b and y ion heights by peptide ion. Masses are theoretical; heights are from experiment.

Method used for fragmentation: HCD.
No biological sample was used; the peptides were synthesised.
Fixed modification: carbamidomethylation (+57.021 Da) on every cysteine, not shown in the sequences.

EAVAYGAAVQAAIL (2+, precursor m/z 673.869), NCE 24
132.10 31 y1
201.09 18 b2
245.19 76 y2
300.16 33 b3
371.19 29 b4
387.26 6 y4
515.32 15 y5
534.26 18 b5
662.31 17 b7
733.35 26 b8
832.42 26 b9
960.48 15 b10
1031.52 34 b11
1102.55 100 b12
1215.64 16 b13

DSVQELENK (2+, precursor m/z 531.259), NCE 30
147.11 70 y1
203.07 35 b2
261.16 27 y2
302.13 10 b3
390.20 24 y3
430.23 27 y7^2+
503.28 23 y4
632.33 81 y5
760.38 100 y6
859.45 32 y7

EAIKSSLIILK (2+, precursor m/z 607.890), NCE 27
147.11 51 y1
201.09 40 b2
260.20 66 y2
314.17 16 b3
373.28 20 y3
421.75 7 b8^2+
442.27 4 b4
451.31 33 y8^2+
478.29 6 b9^2+
486.36 4 y4
507.85 35 y9^2+
534.84 3 b10^2+
543.37 31 y10^2+
616.33 4 b6
686.48 16 y6
729.41 18 b7
773.51 100 y7
842.50 57 b8
901.61 71 y8
955.58 53 b9
1014.69 15 y9
1068.67 19 b10

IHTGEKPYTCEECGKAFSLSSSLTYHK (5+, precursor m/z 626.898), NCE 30
147.11 25 y1
251.15 100 b2
274.64 5 y4^2+
284.17 47 y2
331.19 11 y5^2+
352.20 13 b3
374.70 21 y6^2+
409.22 4 b4
418.22 21 y7^2+
447.24 23 y3
461.74 17 y8^2+
538.26 6 b5
548.28 100 y4
594.28 14 b10^2+
621.28 12 b16^3+
658.80 11 b11^2+
661.37 45 y5
666.36 6 b6
670.30 10 b17^3+
699.31 33 b18^3+
701.99 5 y18^3+
723.32 15 b12^2+
737.01 5 b19^3+
748.40 62 y6
803.34 6 b13^2+
831.85 21 b14^2+
835.43 54 y7
922.46 40 y8

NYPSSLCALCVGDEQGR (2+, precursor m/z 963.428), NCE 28
175.12 1 y1
232.14 3 y2
278.11 7 b2
360.20 3 y3
375.17 4 b3
462.20 1 b4
489.24 6 y4
517.24 1 y9^2+
549.23 1 b5
604.27 3 y5
632.77 1 y11^2+
661.29 19 y6
662.31 5 b6
689.32 1 y12^2+
732.83 1 y13^2+
760.36 9 y7
776.35 1 y14^2+
822.35 1 b7
824.87 100 y15^2+
893.38 2 b8
906.41 6 y16^2+
920.39 22 y8
1006.47 2 b9
1033.47 12 y9
1104.51 11 y10
1166.50 1 b10
1264.54 18 y11
1265.57 8 b11
1377.62 4 y12
1464.66 4 y13
1551.69 3 y14
1648.74 7 y15

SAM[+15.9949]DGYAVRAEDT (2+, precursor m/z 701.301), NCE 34
120.07 18 y1
159.08 47 b2
235.09 20 y2
306.11 27 b3
364.14 1 y3
421.14 13 b4
435.17 2 y4
478.16 8 b5
519.74 1 b10^2+
591.27 62 y5
622.27 2 y11^2+
641.22 3 b6
690.34 50 y6
712.26 2 b7
761.38 100 y7
811.33 1 b8
924.44 36 y8
967.43 4 b9
981.46 73 y9
1038.47 1 b10
1096.49 71 y10
1167.51 3 b11
1243.53 6 y11
1282.54 1 b12

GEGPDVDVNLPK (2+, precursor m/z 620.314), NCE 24
147.11 2 y1
187.07 11 b2
244.09 5 b3
244.17 34 y2
341.15 1 b4
357.25 5 y3
450.25 1 y8^2+
456.17 2 b5
471.29 7 y4
498.77 52 y9^2+
527.28 100 y10^2+
555.24 6 b6
570.36 8 y5
591.80 2 y11^2+
670.27 2 b7
685.39 41 y6
769.34 1 b8
784.46 13 y7
883.38 1 b9
899.48 13 y8
1053.56 18 y10
1093.52 1 b11

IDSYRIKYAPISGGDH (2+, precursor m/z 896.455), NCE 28
156.08 59 y1
271.10 10 y2
328.13 9 y3
385.15 21 y4
472.18 41 y5
585.26 4 y6
635.31 7 b5
660.87 4 b11^2+
682.32 50 y7
738.88 3 y13^2+
748.40 4 b6
753.35 21 y8
761.41 2 b14^2+
782.40 100 y14^2+
818.92 88 b15^2+
839.91 6 y15^2+
876.49 20 b7
916.42 14 y9
1039.56 16 b8
1044.51 5 y10
1110.59 43 b9
1157.59 4 y11
1207.65 4 b10
1320.73 20 b11
1407.76 6 b12
1464.78 5 b13
1521.81 3 b14
1636.83 24 b15

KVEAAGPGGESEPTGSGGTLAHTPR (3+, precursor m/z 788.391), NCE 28
175.12 8 y1
255.64 6 y4^2+
272.17 21 y2
291.16 6 y5^2+
347.70 5 y6^2+
373.22 17 y3
398.23 8 y7^2+
426.74 7 y8^2+
428.25 9 b4
455.25 6 y9^2+
498.76 6 y10^2+
499.29 16 b5
510.28 18 y4
527.28 18 y11^2+
556.31 25 b6
581.32 20 y5
626.33 100 y13^2+
690.85 6 y14^2+
694.40 11 y6
734.36 7 y15^2+
756.35 10 b17^2+
795.45 7 y7
852.47 15 y8
896.45 11 b10
904.43 66 y19^2+
909.49 23 y9
932.94 23 y20^2+
968.46 13 y21^2+
983.48 8 b11
995.98 9 b22^2+
996.52 18 y10
1046.50 6 b23^2+
1053.54 25 y11
1068.50 10 y23^2+
1112.52 46 b12
1154.59 9 y12
1251.64 28 y13

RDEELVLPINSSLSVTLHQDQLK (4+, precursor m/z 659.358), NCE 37
147.11 13 y1
260.20 5 y2
272.14 2 b2
322.16 2 b5^2+
371.69 2 b6^2+
384.70 4 y6^2+
388.26 5 y3
401.18 4 b3
428.23 3 b7^2+
491.77 3 y8^2+
503.28 7 y4
530.22 32 b4
541.30 2 y9^2+
584.82 4 y10^2+
593.99 4 y16^3+
631.34 15 y5
641.36 4 y11^2+
643.30 66 b5
684.88 6 y12^2+
728.39 6 y13^2+
742.37 100 b6
768.40 25 y6
777.41 2 b14^2+
785.42 13 y14^2+
841.96 5 y15^2+
855.46 45 b7
881.48 15 y7
890.48 10 y16^2+
952.51 2 b8
982.53 21 y8
1002.54 2 b18^2+
1065.59 3 b9
1081.60 10 y9
1168.63 19 y10
1281.72 8 y11
1368.75 4 y12
1455.78 4 y13
1569.82 3 y14